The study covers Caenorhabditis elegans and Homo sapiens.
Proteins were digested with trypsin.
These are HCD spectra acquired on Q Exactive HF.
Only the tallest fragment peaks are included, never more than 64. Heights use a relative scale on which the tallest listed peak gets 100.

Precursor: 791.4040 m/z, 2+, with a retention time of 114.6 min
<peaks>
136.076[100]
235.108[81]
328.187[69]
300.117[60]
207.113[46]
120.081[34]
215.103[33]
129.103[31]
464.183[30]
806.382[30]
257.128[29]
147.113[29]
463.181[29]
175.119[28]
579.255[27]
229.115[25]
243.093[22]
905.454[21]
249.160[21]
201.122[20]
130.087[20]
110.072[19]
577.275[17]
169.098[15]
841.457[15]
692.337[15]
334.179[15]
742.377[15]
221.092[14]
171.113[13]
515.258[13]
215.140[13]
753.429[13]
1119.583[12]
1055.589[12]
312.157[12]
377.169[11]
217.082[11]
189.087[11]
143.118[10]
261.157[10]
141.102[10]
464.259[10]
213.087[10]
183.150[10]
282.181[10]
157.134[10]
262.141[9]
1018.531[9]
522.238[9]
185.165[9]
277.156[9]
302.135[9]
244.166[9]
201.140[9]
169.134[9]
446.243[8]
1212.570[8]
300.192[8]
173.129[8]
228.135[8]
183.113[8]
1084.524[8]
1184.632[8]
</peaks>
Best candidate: YAVETLVNLGM[Oxidation]NNK
P(correct): 99%
Close rivals: n/a
Modifications: oxidation on M11
Monoisotopic mass: 1580.7868 Da
Precursor mass error: +4.2 ppm
Bond coverage: 11 of 13
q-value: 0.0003
Taxon: Caenorhabditis elegans
Observed mass: 1580.793 Da
Ion assignments:
<peaks>
136.076[100] immonium Y
235.108[81] b2
328.187[69] unknown
300.117[60] unknown
207.113[46] a2
120.081[34] unknown
215.103[33] unknown
129.103[31] y1-18
464.183[30] unknown
806.382[30] y7
257.128[29] unknown
147.113[29] y1
463.181[29] unknown
175.119[28] unknown
579.255[27] y5
229.115[25] unknown
243.093[22] unknown
905.454[21] y8
249.160[21] unknown
201.122[20] unknown
130.087[20] y1-17
110.072[19] unknown
577.275[17] unknown
169.098[15] unknown
841.457[15] y8-64
692.337[15] y6
334.179[15] b3
742.377[15] unknown
221.092[14] unknown
171.113[13] unknown
515.258[13] y5-64
215.140[13] unknown
753.429[13] unknown
1119.583[12] y10
1055.589[12] y10-64
312.157[12] unknown
377.169[11] unknown
217.082[11] unknown
189.087[11] unknown
143.118[10] unknown
261.157[10] y2
141.102[10] unknown
464.259[10] unknown
213.087[10] unknown
183.150[10] unknown
282.181[10] unknown
157.134[10] unknown
262.141[9] unknown
1018.531[9] y9
522.238[9] y4
185.165[9] unknown
277.156[9] unknown
302.135[9] unknown
244.166[9] unknown
201.140[9] unknown
169.134[9] unknown
446.243[8] unknown
1212.570[8] unknown
300.192[8] unknown
173.129[8] unknown
228.135[8] unknown
183.113[8] unknown
1084.524[8] unknown
1184.632[8] y11-64
</peaks>